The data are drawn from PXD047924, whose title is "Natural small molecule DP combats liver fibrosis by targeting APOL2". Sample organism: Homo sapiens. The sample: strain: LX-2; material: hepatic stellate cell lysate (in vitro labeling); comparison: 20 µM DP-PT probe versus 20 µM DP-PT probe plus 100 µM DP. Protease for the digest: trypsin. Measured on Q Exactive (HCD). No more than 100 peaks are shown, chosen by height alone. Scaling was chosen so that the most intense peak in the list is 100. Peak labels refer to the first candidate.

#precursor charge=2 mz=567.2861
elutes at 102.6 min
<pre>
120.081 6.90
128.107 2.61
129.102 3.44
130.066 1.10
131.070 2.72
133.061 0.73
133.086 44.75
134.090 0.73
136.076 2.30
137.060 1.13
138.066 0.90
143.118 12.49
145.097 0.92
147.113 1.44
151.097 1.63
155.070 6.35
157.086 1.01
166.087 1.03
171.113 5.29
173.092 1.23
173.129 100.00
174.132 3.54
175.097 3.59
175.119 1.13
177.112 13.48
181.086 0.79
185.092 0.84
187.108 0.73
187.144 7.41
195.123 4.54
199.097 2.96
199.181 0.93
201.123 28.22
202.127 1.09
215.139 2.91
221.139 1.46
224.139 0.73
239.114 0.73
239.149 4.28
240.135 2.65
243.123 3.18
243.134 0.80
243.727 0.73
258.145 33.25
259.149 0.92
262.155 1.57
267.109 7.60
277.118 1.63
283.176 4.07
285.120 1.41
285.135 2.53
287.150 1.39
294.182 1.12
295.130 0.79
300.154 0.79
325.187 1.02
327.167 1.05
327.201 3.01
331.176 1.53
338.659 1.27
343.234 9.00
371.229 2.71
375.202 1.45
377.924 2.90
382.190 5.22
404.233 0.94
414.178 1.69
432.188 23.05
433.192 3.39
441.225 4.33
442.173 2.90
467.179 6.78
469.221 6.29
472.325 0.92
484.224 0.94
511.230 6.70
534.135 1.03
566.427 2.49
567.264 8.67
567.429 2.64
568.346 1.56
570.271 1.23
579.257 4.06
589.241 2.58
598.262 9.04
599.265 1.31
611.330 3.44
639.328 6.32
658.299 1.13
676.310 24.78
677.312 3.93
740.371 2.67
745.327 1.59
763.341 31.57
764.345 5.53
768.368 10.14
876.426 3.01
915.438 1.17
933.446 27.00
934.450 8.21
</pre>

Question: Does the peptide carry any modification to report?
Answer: No reportable modification.

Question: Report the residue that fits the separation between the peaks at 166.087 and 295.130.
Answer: The residue matching the gap of 129.043 is glutamate (E), residue mass 129.043.

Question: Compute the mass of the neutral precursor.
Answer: 1132.558 Da, which is the difference m/z − 1.00728 multiplied by 2.

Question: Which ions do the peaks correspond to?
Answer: imm F at 120.081, internal-LG-CO at 143.118, y1 at 166.087, internal-LG at 171.113, a2 at 173.129, a2 M+1 at 174.132, internal-SP at 185.092, b2 at 201.123, b2 M+1 at 202.127, internal-HE-CO at 239.114, b3-H2O at 240.135, b3 at 258.145, b3 M+1 at 259.149, internal-HE at 267.109, y2-H2O at 277.118, internal-FH at 285.135, y2 at 295.130, y5²⁺ at 338.659, a4 at 343.234, b4 at 371.229, internal-PFH at 382.190, y3-H2O at 414.178, y3 at 432.188, y3 M+1 at 433.192, internal-SPFH at 469.221, internal-PFHE at 511.230, y4 at 579.257, y5-H2O at 658.299, y5 at 676.310, y5 M+1 at 677.312, y6-H2O at 745.327, y6 at 763.341, y6 M+1 at 764.345, y7 at 876.426, y8-H2O at 915.438, y8 at 933.446, y8 M+1 at 934.450

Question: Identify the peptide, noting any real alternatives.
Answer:
1. SLGISPFHEF [99%]

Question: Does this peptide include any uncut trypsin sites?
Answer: Zero.

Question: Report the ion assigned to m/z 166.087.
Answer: Assignment for m/z 166.087: y1, i.e. the last residue (F), charge 1+.

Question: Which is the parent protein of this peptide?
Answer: Transthyretin (TTR, O46375, Bos taurus), residues 101 to 110.

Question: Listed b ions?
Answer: b2, b3 and b4.